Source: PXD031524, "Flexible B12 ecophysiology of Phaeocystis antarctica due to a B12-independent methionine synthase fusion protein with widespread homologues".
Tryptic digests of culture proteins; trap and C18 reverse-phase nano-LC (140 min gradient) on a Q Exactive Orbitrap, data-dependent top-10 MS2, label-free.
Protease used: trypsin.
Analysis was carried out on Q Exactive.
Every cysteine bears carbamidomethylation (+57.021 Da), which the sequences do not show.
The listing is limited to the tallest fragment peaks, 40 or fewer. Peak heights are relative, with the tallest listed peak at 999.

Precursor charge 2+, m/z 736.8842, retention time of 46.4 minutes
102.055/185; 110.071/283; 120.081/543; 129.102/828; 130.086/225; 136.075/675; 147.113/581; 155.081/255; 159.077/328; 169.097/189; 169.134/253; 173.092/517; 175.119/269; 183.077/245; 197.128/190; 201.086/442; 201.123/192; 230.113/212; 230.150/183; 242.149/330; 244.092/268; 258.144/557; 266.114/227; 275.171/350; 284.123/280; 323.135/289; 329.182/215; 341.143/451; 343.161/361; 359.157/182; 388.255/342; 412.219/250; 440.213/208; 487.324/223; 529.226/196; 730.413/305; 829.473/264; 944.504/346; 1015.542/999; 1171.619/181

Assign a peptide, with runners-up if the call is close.
EATGVADVNEVIQK - confident

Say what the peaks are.
y9+ 1015.542 | y1-H2O+ 129.102 | y1+ 147.113 | y2-NH3+ 258.144 | a2+ 173.092 | b4-H2O+ 341.143 | b2+ 201.086 | int(VNE) 343.161 | y2+ 275.171 | y8+ 944.504 | y3+ 388.255 | int(IQ) 242.149 | int(TG) 159.077 | y6+ 730.413 | b3-H2O+ 284.123 | int(NE) 244.092 | y7+ 829.473 | b2-H2O+ 183.077 | y1-NH3+ 130.086 | y4+ 487.324 | int(ATGV) 329.182 | int(ATG) 230.113 | b5-H2O+ 440.213 | a1+ 102.055 | b4+ 359.157 | y11+ 1171.619